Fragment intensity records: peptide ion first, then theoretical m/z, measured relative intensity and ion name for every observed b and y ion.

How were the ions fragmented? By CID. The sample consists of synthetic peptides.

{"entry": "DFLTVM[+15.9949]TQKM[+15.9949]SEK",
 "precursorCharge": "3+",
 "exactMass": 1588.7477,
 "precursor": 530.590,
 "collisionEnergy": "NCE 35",
 "mz": [182.097, 263.103, 276.155, 363.187, 376.187, 383.692, 434.216, 477.234, 507.733, 510.223, 557.268, 576.303, 607.791, 614.291, 638.318, 657.807, 664.333, 722.328, 723.338, 737.868, 766.376, 824.386, 867.424, 952.444, 1014.459, 1080.539, 1227.575],
 "rel": [1, 15, 1, 1, 5, 1, 1, 4, 6, 9, 14, 1, 37, 9, 1, 2, 100, 5, 2, 2, 1, 1, 1, 1, 1, 1, 1],
 "annotation": ["y3(2+)", "b2", "y2", "y3", "b3", "y6(2+)", "y7(2+)", "b4", "y8(2+)", "y4", "y9(2+)", "b5", "y10(2+)", "b10(2+)", "y5", "b11(2+)", "y11(2+)", "b12(2+)", "b6", "y12(2+)", "y6", "b7", "y7", "b8", "y8", "b9", "b10"]}

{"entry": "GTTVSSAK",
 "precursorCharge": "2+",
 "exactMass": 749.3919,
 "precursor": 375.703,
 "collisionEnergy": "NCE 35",
 "mz": [147.113, 159.076, 196.611, 218.150, 246.145, 260.124, 296.669, 305.182, 347.193, 359.193, 392.214, 446.225, 491.282, 533.257, 592.330, 604.294, 693.378],
 "rel": [19, 29, 1, 2, 13, 26, 23, 11, 26, 39, 34, 6, 74, 3, 100, 17, 1],
 "annotation": ["y1", "b2", "y4(2+)", "y2", "y5(2+)", "b3", "y6(2+)", "y3", "y7(2+)", "b4", "y4", "b5", "y5", "b6", "y6", "b7", "y7"]}

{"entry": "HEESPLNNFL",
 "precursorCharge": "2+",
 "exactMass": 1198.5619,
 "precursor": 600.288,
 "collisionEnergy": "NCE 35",
 "mz": [267.109, 279.170, 290.622, 347.164, 393.213, 396.151, 404.185, 461.207, 483.183, 507.256, 534.741, 580.236, 620.340, 693.320, 717.393, 804.425, 807.363, 921.406, 933.468, 1062.510, 1068.474],
 "rel": [1, 4, 1, 1, 2, 2, 1, 8, 8, 3, 100, 1, 1, 8, 7, 1, 7, 12, 1, 1, 2],
 "annotation": ["b2", "y2", "b5(2+)", "b6(2+)", "y3", "b3", "b7(2+)", "b8(2+)", "b4", "y4", "b9(2+)", "b5", "y5", "b6", "y6", "y7", "b7", "b8", "y8", "y9", "b9"]}

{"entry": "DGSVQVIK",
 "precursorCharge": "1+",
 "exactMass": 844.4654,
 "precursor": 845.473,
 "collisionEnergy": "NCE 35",
 "mz": [260.088, 260.197, 359.156, 359.265, 487.215, 487.324, 586.283, 586.392, 673.424, 699.367, 730.446],
 "rel": [4, 4, 17, 17, 25, 25, 52, 52, 5, 25, 100],
 "annotation": ["b3", "y2", "b4", "y3", "b5", "y4", "b6", "y5", "y6", "b7", "y7"]}

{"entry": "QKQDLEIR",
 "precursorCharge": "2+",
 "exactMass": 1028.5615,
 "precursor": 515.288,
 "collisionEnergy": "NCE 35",
 "mz": [175.119, 257.161, 288.203, 307.169, 323.182, 385.219, 387.211, 417.246, 428.232, 451.259, 500.246, 530.330, 613.330, 645.357, 742.373, 773.415, 855.457, 901.510],
 "rel": [10, 4, 100, 5, 1, 9, 9, 25, 3, 14, 20, 45, 2, 31, 40, 86, 5, 10],
 "annotation": ["y1", "b2", "y2", "b5(2+)", "y5(2+)", "b3", "y6(2+)", "y3", "b7(2+)", "y7(2+)", "b4", "y4", "b5", "y5", "b6", "y6", "b7", "y7"]}

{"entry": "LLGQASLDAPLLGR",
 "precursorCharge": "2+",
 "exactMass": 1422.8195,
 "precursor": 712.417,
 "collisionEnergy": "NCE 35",
 "mz": [227.175, 232.140, 284.197, 345.224, 371.216, 412.255, 458.309, 471.274, 483.293, 506.793, 555.361, 570.325, 570.822, 599.333, 626.398, 655.875, 683.409, 741.425, 798.436, 854.509, 869.473, 941.541, 966.525, 1012.579, 1079.609, 1140.637, 1192.694, 1197.659, 1249.715, 1310.743],
 "rel": [4, 8, 1, 5, 1, 8, 3, 1, 13, 5, 62, 12, 12, 27, 61, 10, 16, 100, 19, 51, 15, 80, 3, 56, 4, 2, 11, 21, 1, 1],
 "annotation": ["b2", "y2", "b3", "y3", "y7(2+)", "b4", "y4", "y9(2+)", "b5", "y10(2+)", "y5", "b6", "y11(2+)", "y12(2+)", "y6", "y13(2+)", "b7", "y7", "b8", "y8", "b9", "y9", "b10", "y10", "b11", "y11", "b12", "y12", "b13", "y13"]}

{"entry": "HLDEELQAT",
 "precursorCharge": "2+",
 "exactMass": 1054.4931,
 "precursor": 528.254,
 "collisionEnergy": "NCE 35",
 "mz": [191.103, 248.114, 251.150, 319.161, 366.177, 369.177, 432.245, 433.206, 468.725, 495.220, 561.288, 624.262, 690.330, 737.346, 805.357, 865.405, 918.441, 936.442],
 "rel": [8, 1, 1, 4, 1, 5, 3, 21, 100, 2, 1, 4, 1, 11, 1, 36, 1, 14],
 "annotation": ["y2", "b4(2+)", "b2", "y3", "b3", "b6(2+)", "y4", "b7(2+)", "b8(2+)", "b4", "y5", "b5", "y6", "b6", "y7", "b7", "y8", "b8"]}

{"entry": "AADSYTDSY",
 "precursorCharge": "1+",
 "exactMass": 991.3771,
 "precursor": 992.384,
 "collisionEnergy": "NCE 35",
 "mz": [269.113, 345.140, 384.140, 485.188, 508.204, 609.251, 648.251, 724.278, 735.283, 811.310, 850.310, 921.347],
 "rel": [1, 3, 1, 8, 30, 29, 15, 68, 10, 100, 8, 1],
 "annotation": ["y2", "b4", "y3", "y4", "b5", "b6", "y5", "b7", "y6", "b8", "y7", "y8"]}